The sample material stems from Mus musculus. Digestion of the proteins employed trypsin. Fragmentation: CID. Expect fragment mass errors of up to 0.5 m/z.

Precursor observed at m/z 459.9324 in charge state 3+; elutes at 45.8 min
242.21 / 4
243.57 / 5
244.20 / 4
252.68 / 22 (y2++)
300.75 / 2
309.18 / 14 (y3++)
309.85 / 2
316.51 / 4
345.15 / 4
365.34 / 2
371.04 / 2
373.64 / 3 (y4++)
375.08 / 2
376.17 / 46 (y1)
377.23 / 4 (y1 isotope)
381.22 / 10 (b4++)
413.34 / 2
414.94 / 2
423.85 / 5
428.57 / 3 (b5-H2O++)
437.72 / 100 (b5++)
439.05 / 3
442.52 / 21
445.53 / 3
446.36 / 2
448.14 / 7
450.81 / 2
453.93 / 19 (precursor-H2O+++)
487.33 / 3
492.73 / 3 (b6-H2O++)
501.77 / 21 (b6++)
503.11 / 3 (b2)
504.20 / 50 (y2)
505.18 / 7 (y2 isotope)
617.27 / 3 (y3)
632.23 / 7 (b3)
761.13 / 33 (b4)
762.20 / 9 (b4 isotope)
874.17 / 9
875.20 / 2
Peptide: [+229.1629]-C[+57.0215]LEELQK[+229.1629] (85%)
Elemental formula: C54[13C]8H106N12[15N]2O18S
Cleavages seen: 5 of 6